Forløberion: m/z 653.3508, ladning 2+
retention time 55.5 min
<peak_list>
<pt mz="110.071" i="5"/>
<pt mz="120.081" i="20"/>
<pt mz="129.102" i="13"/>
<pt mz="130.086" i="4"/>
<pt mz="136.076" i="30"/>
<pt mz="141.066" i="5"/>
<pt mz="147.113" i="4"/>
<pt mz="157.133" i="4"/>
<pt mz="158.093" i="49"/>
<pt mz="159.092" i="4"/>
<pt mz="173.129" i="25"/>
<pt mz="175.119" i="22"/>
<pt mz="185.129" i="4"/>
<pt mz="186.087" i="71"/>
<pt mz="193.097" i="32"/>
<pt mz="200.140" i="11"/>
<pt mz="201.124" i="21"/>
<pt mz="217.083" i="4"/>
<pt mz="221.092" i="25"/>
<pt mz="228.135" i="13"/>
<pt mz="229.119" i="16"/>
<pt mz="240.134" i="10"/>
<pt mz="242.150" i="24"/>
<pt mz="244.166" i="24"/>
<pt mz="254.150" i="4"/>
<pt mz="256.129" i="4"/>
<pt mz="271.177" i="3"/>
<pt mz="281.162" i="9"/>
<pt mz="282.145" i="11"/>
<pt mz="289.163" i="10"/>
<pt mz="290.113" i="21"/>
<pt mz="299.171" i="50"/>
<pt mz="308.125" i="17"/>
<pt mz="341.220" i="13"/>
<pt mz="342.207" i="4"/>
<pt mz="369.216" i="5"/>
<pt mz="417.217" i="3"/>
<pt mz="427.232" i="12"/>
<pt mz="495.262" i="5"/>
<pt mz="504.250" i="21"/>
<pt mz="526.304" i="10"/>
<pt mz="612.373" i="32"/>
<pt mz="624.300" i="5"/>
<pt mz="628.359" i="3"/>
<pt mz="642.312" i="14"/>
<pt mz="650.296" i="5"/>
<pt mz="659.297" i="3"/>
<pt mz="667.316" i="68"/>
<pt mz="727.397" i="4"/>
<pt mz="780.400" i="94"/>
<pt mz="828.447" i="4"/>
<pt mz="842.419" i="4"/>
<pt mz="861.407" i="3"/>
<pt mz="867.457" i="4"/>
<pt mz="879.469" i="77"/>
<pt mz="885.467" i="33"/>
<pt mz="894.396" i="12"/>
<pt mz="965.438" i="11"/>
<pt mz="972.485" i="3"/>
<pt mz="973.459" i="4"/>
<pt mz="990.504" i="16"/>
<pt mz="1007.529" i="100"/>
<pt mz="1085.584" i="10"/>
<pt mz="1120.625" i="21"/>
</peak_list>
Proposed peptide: NAIQVIYSQGGR
Confidence: very high, 99%
Modified residues: none; Formula: C56H92N18O18; Calculated monoisotopic mass: 1304.6837 Da; Precursor mass error: +2.6 ppm; Explained intensity: 63%; Backbone bonds with an ion: 9 of 11; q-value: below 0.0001; Protein match: Uncharacterized protein (LOC101257899, A0A3Q7ENX2); Neutral mass: 1304.687 Da
Fragment matches: y1 = 175.119; y3 = 289.163; y4 = 417.217; y5 = 504.250; y6 = 667.316; y7 = 780.400; y8 = 879.469; y9 = 1007.529; b2 = 186.087; b3 = 299.171; b4 = 427.232; b5 = 526.304; y6-NH3 = 650.296; y9-NH3 = 990.504; y9-H2O++ = 495.262; b3-H2O = 281.162; b3-NH3 = 282.145; a2 = 158.093; a3 = 271.177; internal-AI-CO = 157.133; internal-AI = 185.129; internal-QV-CO = 200.140; internal-QV = 228.135; internal-IQ = 242.150; internal-IQV = 341.220; imm. Y = 136.076

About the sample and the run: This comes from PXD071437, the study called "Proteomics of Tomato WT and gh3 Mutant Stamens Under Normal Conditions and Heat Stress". Taxon: Solanum lycopersicum. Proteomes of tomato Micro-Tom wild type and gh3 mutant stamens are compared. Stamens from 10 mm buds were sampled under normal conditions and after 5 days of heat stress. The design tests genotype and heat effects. Sample details: strain: Micro-Tom; material: stamens from 10 mm floral buds. Proteins were proteolysed with trypsin. Measurements were performed with Q Exactive as the instrument.